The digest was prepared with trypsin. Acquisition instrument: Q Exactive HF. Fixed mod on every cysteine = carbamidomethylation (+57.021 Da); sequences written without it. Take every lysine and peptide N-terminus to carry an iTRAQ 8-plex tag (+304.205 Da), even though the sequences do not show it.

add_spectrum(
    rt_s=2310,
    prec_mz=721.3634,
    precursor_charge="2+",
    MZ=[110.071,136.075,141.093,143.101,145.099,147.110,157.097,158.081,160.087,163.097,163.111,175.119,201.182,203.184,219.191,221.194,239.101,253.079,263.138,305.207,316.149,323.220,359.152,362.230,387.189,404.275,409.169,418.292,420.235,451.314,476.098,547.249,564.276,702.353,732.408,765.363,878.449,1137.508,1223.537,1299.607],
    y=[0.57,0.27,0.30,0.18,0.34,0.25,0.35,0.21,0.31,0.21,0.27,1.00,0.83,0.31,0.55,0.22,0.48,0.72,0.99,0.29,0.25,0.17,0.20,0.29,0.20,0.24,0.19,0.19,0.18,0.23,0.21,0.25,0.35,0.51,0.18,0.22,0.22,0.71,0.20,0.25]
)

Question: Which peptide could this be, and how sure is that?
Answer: GWCGIPYER - 98%

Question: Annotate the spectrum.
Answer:
  136.075 immonium Y
  175.119 y1
  362.230 b1
  547.249 y4-NH3
  564.276 y4
  765.363 b4
  878.449 b5